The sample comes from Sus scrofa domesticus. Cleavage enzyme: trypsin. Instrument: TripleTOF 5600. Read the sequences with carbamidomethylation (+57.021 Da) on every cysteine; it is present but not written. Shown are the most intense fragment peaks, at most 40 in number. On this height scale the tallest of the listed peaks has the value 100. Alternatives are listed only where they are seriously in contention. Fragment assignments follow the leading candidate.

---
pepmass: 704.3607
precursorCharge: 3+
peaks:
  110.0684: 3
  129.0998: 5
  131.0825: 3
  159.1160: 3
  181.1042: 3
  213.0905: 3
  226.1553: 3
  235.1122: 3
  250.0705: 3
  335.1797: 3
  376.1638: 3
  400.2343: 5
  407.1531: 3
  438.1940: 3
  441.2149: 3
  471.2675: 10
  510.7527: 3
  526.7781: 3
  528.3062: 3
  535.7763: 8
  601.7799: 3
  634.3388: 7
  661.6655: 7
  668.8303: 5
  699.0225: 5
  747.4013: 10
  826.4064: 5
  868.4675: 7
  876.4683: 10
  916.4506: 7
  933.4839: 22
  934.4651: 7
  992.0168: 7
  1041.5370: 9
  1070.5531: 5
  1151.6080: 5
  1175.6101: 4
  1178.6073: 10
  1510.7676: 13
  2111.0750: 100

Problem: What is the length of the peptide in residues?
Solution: Residues: 18.

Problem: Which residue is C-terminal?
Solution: R (arginine).

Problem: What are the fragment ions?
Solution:
y3 +PQR	400.23
y4 +A	471.27
y5 +Y	634.34
y6 +I	747.40
y7 +E	876.47
y8 +G	933.48
y9 +H	1070.55
y9^2	535.78
y13	1510.77
y15^2 +PK	868.47
y17^2 +SC	992.02
y17^3	661.67
b3 +KSC	376.16
b9	1041.54
b10 +H	1178.61
y8-17	916.45
y9-18^2	526.78
p	2111.08
imm. H	110.07

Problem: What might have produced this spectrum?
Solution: KSCPKPTIEHGEIYAPQR
Match confidence: 0.99